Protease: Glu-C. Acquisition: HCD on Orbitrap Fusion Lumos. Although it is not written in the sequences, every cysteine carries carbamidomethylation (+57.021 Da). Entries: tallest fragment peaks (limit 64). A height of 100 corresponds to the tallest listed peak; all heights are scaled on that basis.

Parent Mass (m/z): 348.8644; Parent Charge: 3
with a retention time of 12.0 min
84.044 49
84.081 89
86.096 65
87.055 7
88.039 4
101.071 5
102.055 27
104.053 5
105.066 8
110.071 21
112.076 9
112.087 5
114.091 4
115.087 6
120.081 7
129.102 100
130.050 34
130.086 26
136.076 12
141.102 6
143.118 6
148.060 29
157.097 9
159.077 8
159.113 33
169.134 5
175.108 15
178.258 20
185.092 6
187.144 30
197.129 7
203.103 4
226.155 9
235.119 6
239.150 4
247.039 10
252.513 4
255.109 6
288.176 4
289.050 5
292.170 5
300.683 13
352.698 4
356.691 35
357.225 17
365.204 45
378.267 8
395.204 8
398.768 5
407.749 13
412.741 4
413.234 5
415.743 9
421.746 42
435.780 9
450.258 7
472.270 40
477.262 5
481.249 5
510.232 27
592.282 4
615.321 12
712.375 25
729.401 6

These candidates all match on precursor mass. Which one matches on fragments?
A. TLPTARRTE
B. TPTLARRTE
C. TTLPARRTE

Choice C, TTLPARRTE. Matching b and y ions: 3 for A, 3 for B and 6 for C.

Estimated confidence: confident
Labelled peaks: [(148.060, "y1"), (729.401, "y6"), (365.204, "y6^2+"), (421.746, "y7^2+"), (472.270, "y8^2+"), (203.103, "b2"), (130.050, "y1-18"), (615.321, "y5-17"), (712.375, "y6-17"), (356.691, "y6-17^2+"), (412.741, "y7-18^2+"), (185.092, "b2-18"), (175.108, "a2"), (84.044, "imm. E-18"), (86.096, "imm. L/I"), (102.055, "imm. E"), (112.087, "imm. R-17")]